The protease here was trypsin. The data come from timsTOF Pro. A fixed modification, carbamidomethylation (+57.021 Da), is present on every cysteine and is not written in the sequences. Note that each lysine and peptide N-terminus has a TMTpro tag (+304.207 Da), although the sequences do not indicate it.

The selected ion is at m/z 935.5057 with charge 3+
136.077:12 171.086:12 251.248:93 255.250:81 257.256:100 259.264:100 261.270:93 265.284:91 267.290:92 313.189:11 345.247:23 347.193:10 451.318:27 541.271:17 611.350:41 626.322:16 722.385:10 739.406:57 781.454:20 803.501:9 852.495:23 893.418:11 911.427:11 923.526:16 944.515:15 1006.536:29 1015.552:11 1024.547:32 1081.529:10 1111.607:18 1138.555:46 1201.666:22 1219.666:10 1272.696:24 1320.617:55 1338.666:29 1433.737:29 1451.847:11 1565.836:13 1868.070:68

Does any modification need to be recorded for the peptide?
Negative.

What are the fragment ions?
451.318 [y1 +K], 611.350 [y2 +C], 739.406 [y3 +Q], 852.495 [y4 +I], 923.526 [y5 +A], 1111.607 [y7 +ST], 911.427 [b6], 1081.529 [b8 +LG], 1138.555 [b9 +G], 1338.666 [b11 +LS], 722.385 [y3-NH3], 893.418 [b6-H2O], 1433.737 [b12-H2O]

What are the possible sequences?
SESTDSLGGLSLLESTAIQCK, 90%

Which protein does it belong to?
Germinal-center associated nuclear protein (Mcm3ap, G3H8X9), residues 419 to 439.

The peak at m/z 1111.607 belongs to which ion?
The identity of the m/z 1111.607 peak is y7: the last 7 residues (STAIQCK), charge 1+.